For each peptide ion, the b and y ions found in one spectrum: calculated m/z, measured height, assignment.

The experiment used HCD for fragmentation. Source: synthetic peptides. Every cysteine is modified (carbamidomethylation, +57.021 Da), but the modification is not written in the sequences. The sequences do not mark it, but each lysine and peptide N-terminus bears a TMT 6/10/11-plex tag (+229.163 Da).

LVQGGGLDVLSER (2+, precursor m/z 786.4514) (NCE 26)
```text
175.119 290 "y1",
304.162 30 "y2",
343.254 460 "b1",
391.194 40 "y3",
442.323 400 "b2",
504.278 50 "y4",
570.381 260 "b3",
603.346 1000 "y5",
627.403 60 "b4",
684.424 40 "b5",
718.373 50 "y6",
741.446 40 "b6",
854.530 60 "b7",
888.479 30 "y8",
945.500 70 "y9",
969.557 960 "b8",
1002.521 320 "y10",
1068.625 120 "b9",
1130.580 370 "y11",
1181.709 120 "b10",
1229.648 450 "y12",
1268.741 30 "b11",
1397.784 220 "b12"
```

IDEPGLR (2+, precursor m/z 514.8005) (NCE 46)
```text
175.119 650 "y1",
288.203 40 "y2",
343.254 180 "b1",
345.224 30 "y3",
442.277 1000 "y4",
458.281 820 "b2",
571.320 310 "y5",
587.324 460 "b3",
684.377 90 "b4",
686.347 60 "y6",
741.398 220 "b5"
```

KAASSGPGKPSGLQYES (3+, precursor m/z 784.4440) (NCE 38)
```text
106.050 66 "y1",
235.092 49 "y2",
294.218 82 "b1^2",
329.736 131 "b2^2",
365.255 328 "b3^2",
398.156 66 "y3",
408.771 246 "b4^2",
452.287 328 "b5^2",
480.798 377 "b6^2",
529.324 33 "b7^2",
557.835 82 "b8^2",
587.428 213 "b1",
658.465 82 "b2",
729.502 131 "b3",
736.464 1000 "b9^2",
816.534 131 "b4",
828.506 98 "b11^2",
857.017 344 "b12^2",
880.405 115 "y8",
903.566 98 "b5",
913.559 361 "b13^2",
960.588 180 "b6",
977.588 361 "b14^2",
1059.120 49 "b15^2",
1114.662 66 "b8",
1391.737 33 "y11"
```

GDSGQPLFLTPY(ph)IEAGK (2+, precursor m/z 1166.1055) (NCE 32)
```text
376.276 300 "y1",
402.219 350 "b2",
433.297 260 "y2",
489.251 90 "b3",
504.334 290 "y3",
546.272 110 "b4",
633.377 160 "y4",
674.331 1000 "b5",
746.461 60 "y5",
771.383 60 "b6",
884.468 260 "b7",
1031.536 350 "b8",
1086.543 640 "y7",
1144.620 400 "b9",
1187.591 290 "y8",
1245.668 290 "b10",
1300.675 150 "y9",
1447.744 70 "y10",
1657.880 130 "y12"
```

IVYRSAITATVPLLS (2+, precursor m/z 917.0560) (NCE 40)
```text
219.134 190 "y2",
332.218 20 "y3",
343.254 220 "b1",
429.271 140 "y4",
442.323 170 "b2",
516.824 70 "b7^2",
567.348 290 "b8^2",
602.866 500 "b9^2",
605.386 90 "b3",
653.390 1000 "b10^2",
702.924 280 "b11^2",
751.451 100 "b12^2",
761.487 60 "b4",
807.993 10 "b13^2",
848.519 20 "b5",
1032.640 40 "b7",
1133.688 50 "b8",
1204.725 90 "b9",
1305.773 200 "b10",
1404.841 60 "b11"
```